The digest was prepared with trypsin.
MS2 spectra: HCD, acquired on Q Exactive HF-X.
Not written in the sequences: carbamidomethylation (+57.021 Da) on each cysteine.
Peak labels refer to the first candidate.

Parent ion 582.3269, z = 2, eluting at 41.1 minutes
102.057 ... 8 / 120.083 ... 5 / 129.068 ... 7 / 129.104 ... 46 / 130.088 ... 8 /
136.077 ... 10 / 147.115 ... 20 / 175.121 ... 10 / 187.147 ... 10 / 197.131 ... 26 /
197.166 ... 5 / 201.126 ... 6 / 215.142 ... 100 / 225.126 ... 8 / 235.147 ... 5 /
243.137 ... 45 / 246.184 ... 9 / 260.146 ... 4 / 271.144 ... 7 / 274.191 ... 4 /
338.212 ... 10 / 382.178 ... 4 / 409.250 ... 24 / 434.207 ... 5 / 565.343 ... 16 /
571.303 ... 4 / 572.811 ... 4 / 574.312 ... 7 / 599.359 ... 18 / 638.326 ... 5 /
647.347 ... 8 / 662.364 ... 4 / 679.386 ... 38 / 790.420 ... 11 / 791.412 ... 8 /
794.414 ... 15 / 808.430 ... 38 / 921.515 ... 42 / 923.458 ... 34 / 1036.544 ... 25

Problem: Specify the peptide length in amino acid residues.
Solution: A total of 10 residues.

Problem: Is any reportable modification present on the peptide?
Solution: No modifications to list.

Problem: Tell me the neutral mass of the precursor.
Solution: Using (m/z − 1.00728) × 2, the mass is 1162.639 Da.

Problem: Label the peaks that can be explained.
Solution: {"147.115": "y1", "246.184": "y2", "409.250": "y3", "565.343": "y5", "679.386": "y6", "808.430": "y7", "921.515": "y8", "243.137": "b2", "129.104": "y1-H2O", "130.088": "y1-NH3", "662.364": "y6-NH3", "790.420": "y7-H2O", "225.126": "b2-H2O", "338.212": "b3-H2O", "638.326": "b6-H2O", "102.057": "a1", "215.142": "a2", "271.144": "int NGV", "434.207": "int NGVY", "136.077": "immonium Y"}

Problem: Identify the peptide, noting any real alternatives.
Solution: EILENGVYVK 99%